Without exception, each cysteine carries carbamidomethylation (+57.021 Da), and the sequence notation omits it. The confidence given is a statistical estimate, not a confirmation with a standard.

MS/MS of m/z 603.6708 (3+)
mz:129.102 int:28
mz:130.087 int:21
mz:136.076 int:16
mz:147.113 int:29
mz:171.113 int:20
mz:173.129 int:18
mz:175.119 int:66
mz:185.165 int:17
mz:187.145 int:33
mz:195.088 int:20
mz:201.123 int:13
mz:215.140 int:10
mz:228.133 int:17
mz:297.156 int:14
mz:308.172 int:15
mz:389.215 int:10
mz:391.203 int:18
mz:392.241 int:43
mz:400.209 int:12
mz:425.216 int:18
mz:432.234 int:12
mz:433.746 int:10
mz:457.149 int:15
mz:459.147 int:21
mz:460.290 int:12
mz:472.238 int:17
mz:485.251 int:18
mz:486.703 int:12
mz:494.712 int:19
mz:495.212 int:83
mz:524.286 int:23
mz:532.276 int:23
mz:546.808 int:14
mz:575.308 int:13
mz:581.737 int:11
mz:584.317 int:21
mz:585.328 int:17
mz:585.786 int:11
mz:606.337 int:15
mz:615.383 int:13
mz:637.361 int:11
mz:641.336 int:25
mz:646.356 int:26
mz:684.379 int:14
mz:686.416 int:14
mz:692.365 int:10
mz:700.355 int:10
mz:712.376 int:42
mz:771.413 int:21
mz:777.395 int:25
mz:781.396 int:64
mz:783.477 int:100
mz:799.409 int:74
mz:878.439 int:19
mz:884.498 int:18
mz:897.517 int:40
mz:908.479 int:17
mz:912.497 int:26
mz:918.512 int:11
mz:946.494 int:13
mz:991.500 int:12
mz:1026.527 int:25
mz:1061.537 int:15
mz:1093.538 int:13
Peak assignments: y1-H2O at 129.102, y1-NH3 at 130.087, y1 at 147.113, VGA internal at 228.133, PAQ internal at 297.156, b9-H2O++ at 391.203, y7++ at 392.241, b9++ at 400.209, PAQQ internal at 425.216, b5 at 485.251, PAQQV internal at 524.286, b6 at 584.317, y5 at 615.383, b7 at 641.336, a8 at 684.379, y6 at 686.416, b8 at 712.376, a9 at 771.413, b9-H2O at 781.396, y7 at 783.477, b9 at 799.409, a10 at 884.498, y8 at 897.517, b10 at 912.497, b11 at 1026.527
Candidates:
* ARGAEVGASLNPAQQVIK | 99%
Mods: none
Molecular formula: C77H133N25O25
Theoretical neutral mass: 1807.9904 Da
Error: +0.1 ppm
Intensity explained: 50%
Backbone bonds with an ion: 10 of 17
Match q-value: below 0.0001

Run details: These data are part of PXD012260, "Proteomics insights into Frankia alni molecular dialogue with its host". The sample under study is from Frankia alni ACN14a. Conditions of this sample: strain: ACN14a. Enzyme used for proteolysis: trypsin. For these measurements the instrument was Q Exactive.